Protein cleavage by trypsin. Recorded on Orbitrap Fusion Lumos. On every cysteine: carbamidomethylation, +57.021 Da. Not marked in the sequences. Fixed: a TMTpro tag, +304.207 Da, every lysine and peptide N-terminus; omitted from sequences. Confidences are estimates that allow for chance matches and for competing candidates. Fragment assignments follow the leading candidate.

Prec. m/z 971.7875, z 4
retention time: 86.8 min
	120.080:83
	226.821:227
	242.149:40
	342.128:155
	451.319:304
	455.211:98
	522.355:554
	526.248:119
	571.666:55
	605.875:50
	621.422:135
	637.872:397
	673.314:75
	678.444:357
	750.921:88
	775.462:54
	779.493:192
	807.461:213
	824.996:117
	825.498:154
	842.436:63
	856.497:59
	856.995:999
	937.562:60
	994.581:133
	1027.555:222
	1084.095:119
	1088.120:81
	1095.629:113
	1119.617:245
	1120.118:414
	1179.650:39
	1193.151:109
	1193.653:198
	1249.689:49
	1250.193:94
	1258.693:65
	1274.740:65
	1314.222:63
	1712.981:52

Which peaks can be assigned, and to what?
* 451.319 = y1
* 522.355 = y2
* 621.422 = y3
* 678.444 = y4
* 779.493 = y5
* 937.562 = y7
* 994.581 = y8
* 1095.629 = y9
* 1258.693 = y10
* 842.436 = b4
* 1274.740 = b5
* 637.872 = b5++
* 750.921 = b7++
* 807.461 = b8++
* 1712.981 = b9
* 856.995 = b9++
* 1027.555 = b12++
* 1084.095 = b13++
* 1119.617 = b14++
* 1193.151 = b15++
* 1249.689 = b16++
* 242.149 = internal LQ
* 342.128 = internal PED
* 455.211 = internal PEDL
* 526.248 = internal PEDLA
* 673.314 = internal PEDLAF
* 120.080 = imm(F)
* 1120.118 = b14++ isotope
* 1193.653 = b15++ isotope
* 1250.193 = b16++ isotope

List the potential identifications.
M(ox)QYVKPELVPEDLAFLQYTGGTTGVAK
Reliability: 99%

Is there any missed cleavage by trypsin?
No missed sites.

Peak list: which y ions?
y1, y2, y3, y4, y5, y7, y8, y9 and y10.